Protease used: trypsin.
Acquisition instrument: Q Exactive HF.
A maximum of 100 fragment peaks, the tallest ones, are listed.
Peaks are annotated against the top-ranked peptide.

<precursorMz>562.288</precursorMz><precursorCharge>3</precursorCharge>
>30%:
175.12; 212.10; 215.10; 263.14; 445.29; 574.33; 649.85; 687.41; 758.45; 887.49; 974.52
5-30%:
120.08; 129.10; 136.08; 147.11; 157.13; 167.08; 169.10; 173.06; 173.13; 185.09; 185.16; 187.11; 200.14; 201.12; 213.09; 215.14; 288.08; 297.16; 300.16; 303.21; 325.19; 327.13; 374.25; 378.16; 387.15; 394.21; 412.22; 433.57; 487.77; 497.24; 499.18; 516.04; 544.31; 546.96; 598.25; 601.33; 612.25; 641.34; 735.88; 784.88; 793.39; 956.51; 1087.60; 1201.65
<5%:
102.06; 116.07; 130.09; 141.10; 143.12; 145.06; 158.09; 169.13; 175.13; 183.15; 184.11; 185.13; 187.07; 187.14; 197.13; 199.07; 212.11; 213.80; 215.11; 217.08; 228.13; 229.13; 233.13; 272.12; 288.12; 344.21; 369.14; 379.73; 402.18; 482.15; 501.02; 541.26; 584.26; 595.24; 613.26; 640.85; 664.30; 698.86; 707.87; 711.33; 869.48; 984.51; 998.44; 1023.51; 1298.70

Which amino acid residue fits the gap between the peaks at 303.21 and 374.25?
They sit 71.04 apart, and that matches alanine (A) (residue mass 71.04).

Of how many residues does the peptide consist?
16 amino acid residues.

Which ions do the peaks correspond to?
y1 +R = 175.12, y2 +K = 303.21, y3 +A = 374.25, y8 = 887.49, y9 +S = 974.52, y9++ = 487.77, y10 +L = 1087.60, y10++ = 544.31, y11 +N = 1201.65, y11++ = 601.33, y12 +P = 1298.70, y12++ = 649.85, y14++ +GN(deam) = 735.88, y15++ +D = 793.39, b2 +VD = 215.10, b3 +G = 272.12, b4 +N(deam) = 387.15, b6 +PN = 598.25, b7 +L = 711.33, y1-NH3 = 158.09, y8-H2O = 869.48, y9-H2O = 956.51, y12-H2O++ = 640.85, y12-NH3++ = 641.34, y15-NH3++ = 784.88, b4-H2O = 369.14, a2 = 187.11, int. DG-CO = 145.06, int. AL-CO = 157.13, int. DG = 173.06, int. LS-CO = 173.13, int. PN-CO = 184.11, int. N(deam)P-CO = 185.09, int. AL = 185.13, int. AK = 200.14, int. LS = 201.12, int. PN = 212.10, int. N(deam)P = 213.09, int. NL = 228.13, int. DGN(deam) = 288.08, int. PNL = 325.19, int. N(deam)PN = 327.13, int. PNLS = 412.22, imm(E) = 102.06

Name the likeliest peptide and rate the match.
VDGN(deam)PNLSAALEEAKR, probability 99%

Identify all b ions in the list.
b2, b3, b4, b6 and b7.

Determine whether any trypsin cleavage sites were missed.
missed=1; after K15.

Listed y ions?
y1, y2, y3, y8, y9, y10, y11, y12, y14 and y15.

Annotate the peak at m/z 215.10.
The peak at m/z 215.10 comes from b2, that is, the first 2 residues (VD), charge 1+.